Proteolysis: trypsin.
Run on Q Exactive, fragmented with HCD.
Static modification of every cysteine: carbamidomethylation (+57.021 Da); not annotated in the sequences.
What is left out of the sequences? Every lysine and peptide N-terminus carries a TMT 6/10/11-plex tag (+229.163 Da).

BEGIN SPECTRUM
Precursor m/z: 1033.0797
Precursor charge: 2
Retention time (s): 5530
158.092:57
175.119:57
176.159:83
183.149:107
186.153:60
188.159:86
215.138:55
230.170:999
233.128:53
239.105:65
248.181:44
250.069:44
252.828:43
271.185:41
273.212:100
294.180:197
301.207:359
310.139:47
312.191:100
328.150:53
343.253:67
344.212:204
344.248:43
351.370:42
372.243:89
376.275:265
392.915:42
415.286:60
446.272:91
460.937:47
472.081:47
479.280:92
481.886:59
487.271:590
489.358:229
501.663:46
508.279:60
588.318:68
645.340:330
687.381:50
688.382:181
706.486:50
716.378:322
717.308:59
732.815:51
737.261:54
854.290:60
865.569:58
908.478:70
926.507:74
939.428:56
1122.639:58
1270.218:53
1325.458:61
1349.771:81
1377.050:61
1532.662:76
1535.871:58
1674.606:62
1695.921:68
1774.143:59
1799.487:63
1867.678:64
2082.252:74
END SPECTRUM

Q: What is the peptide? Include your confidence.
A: AADTGAPITIPVGPETLGR, 0.99

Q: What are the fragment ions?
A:
- cleaved tag, 230.170
- b3, 487.271
- b1, 301.207
- b5, 645.340
- b6, 716.378
- int. PIT-H2O, 294.180
- a6, 688.382
- a1, 273.212
- int. PIT, 312.191
- y4, 446.272
- b2, 372.243
- y13, 1349.771
- b8, 926.507
- y9-NH3, 908.478
- b4, 588.318
- b10-H2O, 1122.639
- y1-NH3, 158.092
- y1, 175.119
- int. PET, 328.150
- int. PET-H2O, 310.139
- a2, 344.248

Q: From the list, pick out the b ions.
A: b1, b2, b3, b4, b5, b6 and b8.

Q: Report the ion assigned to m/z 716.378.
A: m/z 716.378 = b6; the first 6 residues (AADTGA), charge 1+.

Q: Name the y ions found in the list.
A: y1, y4 and y13.

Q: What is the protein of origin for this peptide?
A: ATP synthase subunit beta (gbeA, A0A2C5WXL6, Ceratocystis fimbriata), residues 819 to 837; it is shared, with other genes numbering 1.